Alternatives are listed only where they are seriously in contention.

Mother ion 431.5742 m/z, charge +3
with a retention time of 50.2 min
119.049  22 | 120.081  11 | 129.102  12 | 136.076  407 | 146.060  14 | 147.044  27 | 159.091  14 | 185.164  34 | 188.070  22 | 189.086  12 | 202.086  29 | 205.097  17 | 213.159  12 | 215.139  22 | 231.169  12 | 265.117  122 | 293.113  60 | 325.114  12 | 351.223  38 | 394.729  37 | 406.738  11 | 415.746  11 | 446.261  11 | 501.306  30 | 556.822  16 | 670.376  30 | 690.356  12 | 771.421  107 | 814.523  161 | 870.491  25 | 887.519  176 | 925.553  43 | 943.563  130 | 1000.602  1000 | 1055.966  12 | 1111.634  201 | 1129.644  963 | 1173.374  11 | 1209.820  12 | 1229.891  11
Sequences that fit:
- YELVTGRRLW	0.99
Modified residues: none
Calculated monoisotopic mass: 1291.7037 Da
Precursor error: -2.3 ppm
Matched intensity: 82%
Cleavages seen: 5 of 9
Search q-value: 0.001
Protein's organism: Homo sapiens
Neutral mass: 1291.701 Da
Matched peaks: {"205.10": "y1", "394.73": "y6^2", "887.52": "y7", "1000.60": "y8", "1129.64": "y9", "293.11": "b2", "670.38": "y5-NH3", "771.42": "y6-NH3", "870.49": "y7-NH3", "1111.63": "y9-H2O", "265.12": "a2", "185.16": "internal-LV-CO", "213.16": "internal-LV", "136.08": "imm(Y)", "159.09": "imm(W)"}

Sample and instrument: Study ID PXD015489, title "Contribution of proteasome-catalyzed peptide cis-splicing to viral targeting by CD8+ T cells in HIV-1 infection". This sample is of Homo sapiens origin. The sample: strain: C8166; material: T cell line cells; treatment: HIV-1 IIIB infection; extract: HLA class I-bound peptides (W6/32 immunoprecipitation). The workflow contained no protease digestion step. The instrument was Orbitrap Fusion Lumos.